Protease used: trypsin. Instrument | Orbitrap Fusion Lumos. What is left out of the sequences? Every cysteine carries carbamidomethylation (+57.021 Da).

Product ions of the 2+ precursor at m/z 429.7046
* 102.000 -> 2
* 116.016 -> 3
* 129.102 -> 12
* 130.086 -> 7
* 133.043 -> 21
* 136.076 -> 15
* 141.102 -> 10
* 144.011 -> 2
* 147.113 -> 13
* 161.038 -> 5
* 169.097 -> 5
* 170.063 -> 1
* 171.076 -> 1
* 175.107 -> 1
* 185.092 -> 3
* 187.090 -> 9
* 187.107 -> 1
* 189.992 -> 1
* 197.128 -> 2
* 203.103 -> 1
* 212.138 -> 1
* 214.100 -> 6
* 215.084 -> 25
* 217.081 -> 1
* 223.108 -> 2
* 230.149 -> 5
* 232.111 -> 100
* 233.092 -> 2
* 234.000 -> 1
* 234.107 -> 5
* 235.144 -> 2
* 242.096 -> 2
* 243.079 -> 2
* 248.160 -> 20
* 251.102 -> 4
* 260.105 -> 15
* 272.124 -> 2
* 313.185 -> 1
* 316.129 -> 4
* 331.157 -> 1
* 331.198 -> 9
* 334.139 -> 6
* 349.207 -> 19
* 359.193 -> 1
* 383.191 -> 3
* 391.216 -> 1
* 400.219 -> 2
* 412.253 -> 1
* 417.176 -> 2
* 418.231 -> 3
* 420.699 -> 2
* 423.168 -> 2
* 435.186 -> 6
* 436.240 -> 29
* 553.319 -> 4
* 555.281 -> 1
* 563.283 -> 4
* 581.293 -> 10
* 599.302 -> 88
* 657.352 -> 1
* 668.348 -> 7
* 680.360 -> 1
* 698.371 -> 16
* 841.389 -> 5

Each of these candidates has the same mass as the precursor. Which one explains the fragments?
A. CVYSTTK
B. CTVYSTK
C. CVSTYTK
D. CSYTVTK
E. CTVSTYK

A, sequence CVYSTTK. Matched fragment ions of the b and y series: 8 for A, 3 for B, 5 for C, 3 for D and 2 for E.

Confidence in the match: high, 99%
Labelled peaks: a2 232.111 | y5 599.302 | y4 436.240 | a1 133.043 | y2 248.160 | y3 349.207 | y6 698.371 | immonium Y 136.076 | b2 260.105 | y1 147.113 | y1-18 129.102 | y5-18 581.293 | y3-18 331.198 | y1-17 130.086 | y2-18 230.149 | int(YS) 251.102 | y4-18 418.231 | int(TT-18) 185.092 | b3 423.168 | int(YS-28) 223.108 | precursor-18^2 420.699 | b2-18 242.096 | int(YS-18) 233.092 | y6-18 680.360 | int(TT-28) 175.107 | int(TT) 203.103